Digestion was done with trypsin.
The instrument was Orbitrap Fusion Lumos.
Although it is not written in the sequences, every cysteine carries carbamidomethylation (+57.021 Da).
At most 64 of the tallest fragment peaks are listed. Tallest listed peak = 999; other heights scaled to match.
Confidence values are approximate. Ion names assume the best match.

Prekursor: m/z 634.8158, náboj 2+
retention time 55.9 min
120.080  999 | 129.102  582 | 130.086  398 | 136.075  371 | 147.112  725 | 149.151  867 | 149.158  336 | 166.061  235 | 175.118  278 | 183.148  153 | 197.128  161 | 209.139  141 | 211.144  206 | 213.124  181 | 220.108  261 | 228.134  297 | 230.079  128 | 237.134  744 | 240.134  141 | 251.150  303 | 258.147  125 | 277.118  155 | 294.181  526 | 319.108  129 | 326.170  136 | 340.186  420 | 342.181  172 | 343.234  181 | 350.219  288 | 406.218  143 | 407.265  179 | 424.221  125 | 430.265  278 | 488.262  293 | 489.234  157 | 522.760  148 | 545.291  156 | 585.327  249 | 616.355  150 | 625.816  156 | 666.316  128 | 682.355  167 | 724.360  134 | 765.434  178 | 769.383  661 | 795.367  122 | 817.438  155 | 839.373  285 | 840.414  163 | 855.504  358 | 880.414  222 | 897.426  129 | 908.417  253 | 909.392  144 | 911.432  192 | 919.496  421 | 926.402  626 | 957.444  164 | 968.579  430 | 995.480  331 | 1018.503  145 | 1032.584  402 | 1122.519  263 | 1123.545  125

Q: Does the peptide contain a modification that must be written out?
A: Yes, namely cyclisation to pyroglutamate on the N-terminus.

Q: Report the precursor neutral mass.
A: It comes to 1267.617 Da, via (m/z − 1.00728) × 2.

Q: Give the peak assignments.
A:
147.112	y1 +K
343.234	y3 +PV
430.265	y4 +S
545.291	y5 +D
682.355	y6 +H
769.383	y7 +S
522.760	y9++ +FQ
839.373	b7
926.402	b8 +S
1122.519	b10 +PV
129.102	y1-H2O
130.086	y1-NH3
880.414	y8-NH3
197.128	a2
625.816	parent-H2O++
120.080	imm. F

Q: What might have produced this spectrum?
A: (pyro)-QLFQSHDSPVK, 0.99

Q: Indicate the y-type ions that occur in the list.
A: y1, y3, y4, y5, y6, y7 and y9.

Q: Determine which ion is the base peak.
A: Ion: imm. F. m/z: 120.080. Corresponds to the immonium ion of phenylalanine.

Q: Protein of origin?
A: DmX-like protein 1 (DMXL1, Q9Y485), residues 2922 to 2932.

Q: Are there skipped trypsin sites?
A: Missed sites: 0.